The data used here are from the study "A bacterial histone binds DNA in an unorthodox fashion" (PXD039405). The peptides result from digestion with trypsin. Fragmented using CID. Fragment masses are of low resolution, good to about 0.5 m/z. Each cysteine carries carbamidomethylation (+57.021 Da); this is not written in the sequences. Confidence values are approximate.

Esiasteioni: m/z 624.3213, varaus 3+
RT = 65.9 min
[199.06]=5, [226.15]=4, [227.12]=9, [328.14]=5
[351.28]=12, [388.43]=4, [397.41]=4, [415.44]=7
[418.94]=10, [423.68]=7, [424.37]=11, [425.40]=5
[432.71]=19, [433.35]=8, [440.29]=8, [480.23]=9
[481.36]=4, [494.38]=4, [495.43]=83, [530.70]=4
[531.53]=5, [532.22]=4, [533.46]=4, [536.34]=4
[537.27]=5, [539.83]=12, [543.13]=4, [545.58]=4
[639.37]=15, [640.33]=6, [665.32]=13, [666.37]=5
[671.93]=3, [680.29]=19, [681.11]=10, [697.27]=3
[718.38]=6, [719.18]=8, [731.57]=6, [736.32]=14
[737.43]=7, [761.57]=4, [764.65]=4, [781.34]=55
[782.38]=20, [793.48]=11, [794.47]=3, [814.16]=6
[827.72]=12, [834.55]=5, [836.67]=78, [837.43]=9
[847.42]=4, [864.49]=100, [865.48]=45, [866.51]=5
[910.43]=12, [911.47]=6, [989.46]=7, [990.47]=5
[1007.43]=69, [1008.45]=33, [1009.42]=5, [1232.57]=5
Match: AKPITQPGAPETAEEFGK (confidence 99%)
Formula: C83H131N21O28
Bonds covered: 12 of 17
Protein's organism: Bdellovibrio bacteriovorus
Residues whose order the peaks leave open: A1-K2, P3-I4, T5-Q6, A13-E14, G17-K18
Peak annotations: 351.28 (y3), 397.41 (b8(2+)), 432.71 (b9(2+)), 480.23 (y4), 494.38 (b5-17), 495.43 (y9-18(2+)), 539.83 (y10(2+)), 639.37 (b6), 640.33 (b6+i), 680.29 (y6), 718.38 (b7-18), 731.57 (y14(2+)), 736.32 (b7), 737.43 (b7+i), 781.34 (y7), 782.38 (y7+i), 793.48 (b8), 794.47 (b8+i), 834.55 (b16(2+)), 836.67 (y16(2+)), 847.42 (b9-17), 864.49 (b9), 865.48 (b9+i), 910.43 (y8), 911.47 (y8+i), 989.46 (y9-18), 1007.43 (y9), 1008.45 (y9+i), 1232.57 (y12)